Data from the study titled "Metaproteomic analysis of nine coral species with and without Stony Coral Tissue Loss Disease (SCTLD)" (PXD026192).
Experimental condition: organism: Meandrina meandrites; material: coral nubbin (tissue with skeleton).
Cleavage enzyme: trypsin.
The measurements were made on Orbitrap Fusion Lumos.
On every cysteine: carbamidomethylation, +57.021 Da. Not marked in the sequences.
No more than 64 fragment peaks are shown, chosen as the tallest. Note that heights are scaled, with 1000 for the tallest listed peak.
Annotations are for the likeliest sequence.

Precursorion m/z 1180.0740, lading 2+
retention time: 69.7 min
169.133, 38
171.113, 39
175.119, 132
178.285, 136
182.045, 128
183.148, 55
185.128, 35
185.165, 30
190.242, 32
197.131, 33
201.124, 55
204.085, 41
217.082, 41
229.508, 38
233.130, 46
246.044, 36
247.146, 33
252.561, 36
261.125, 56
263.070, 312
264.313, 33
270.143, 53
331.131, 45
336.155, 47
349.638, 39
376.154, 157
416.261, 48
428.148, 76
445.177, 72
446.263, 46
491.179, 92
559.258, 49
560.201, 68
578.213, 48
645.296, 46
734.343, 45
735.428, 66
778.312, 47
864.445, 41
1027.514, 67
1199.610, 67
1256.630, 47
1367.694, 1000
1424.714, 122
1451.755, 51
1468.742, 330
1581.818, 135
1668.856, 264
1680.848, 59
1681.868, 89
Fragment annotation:
ion	m/z
y1	175.119
y4	416.261
y8	864.445
y9	1027.514
y11	1199.610
y13	1367.694
y14	1468.742
y15	1581.818
y16	1668.856
b2	263.070
b3	376.154
b4	491.179
b5	578.213
b5-H2O	560.201
internal AV	171.113
internal SL	201.124
internal M(+15.99)I-CO	233.130
internal M(+15.99)I	261.125
internal TPA	270.143
internal TAY	336.155
Top candidate: DM(+15.99)IDSLSLTPATAYETFAAVAR
Estimated probability: 99%
Modified residues: oxidation on M2
Formula: C103H163N25O36S
Error: -3.3 ppm
Share of listed intensity explained: 65%
Precursor neutral mass: 2358.133 Da